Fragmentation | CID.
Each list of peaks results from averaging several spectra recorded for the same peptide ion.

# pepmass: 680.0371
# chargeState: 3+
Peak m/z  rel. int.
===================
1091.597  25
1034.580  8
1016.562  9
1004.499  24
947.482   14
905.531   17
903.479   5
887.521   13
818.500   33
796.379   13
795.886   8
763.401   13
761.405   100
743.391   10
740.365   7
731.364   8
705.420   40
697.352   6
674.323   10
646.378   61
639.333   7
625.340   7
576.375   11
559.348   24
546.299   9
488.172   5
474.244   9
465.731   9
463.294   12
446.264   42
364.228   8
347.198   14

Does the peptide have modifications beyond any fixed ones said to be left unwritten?
No, none to report.

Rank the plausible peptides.
ILHVLELSEGWDSLVTAR
Estimated confidence: confident

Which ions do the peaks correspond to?
347.198 -> y_3 +TAR, 446.264 -> y_4 +V, 559.348 -> y_5 +L, 646.378 -> y_6 +S, 761.405 -> y_7 +D, 947.482 -> y_8 +W, 474.244 -> y_8(2+), 1004.499 -> y_9 +G, 364.228 -> b_3 +ILH, 463.294 -> b_4 +V, 576.375 -> b_5 +L, 705.420 -> b_6 +E, 818.500 -> b_7 +L, 905.531 -> b_8 +S, 1034.580 -> b_9 +E, 1091.597 -> b_10 +G, 546.299 -> b_10(2+), 639.333 -> b_11(2+) +W, 740.365 -> b_13(2+) +DS, 743.391 -> y_7-18, 465.731 -> y_8-17(2+), 887.521 -> b_8-18, 1016.562 -> b_9-18, 731.364 -> b_13-18(2+), 488.172 -> int(EGWD)

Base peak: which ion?
m/z 761.405 is due to y_7, that is, the last 7 residues (DSLVTAR), charge 1+.

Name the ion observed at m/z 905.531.
The signal at m/z 905.531 corresponds to b_8, namely the first 8 residues (ILHVLELS), charge 1+.

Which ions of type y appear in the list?
y3, y4, y5, y6, y7, y8 and y9.

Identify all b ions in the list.
b3, b4, b5, b6, b7, b8, b9, b10, b11 and b13.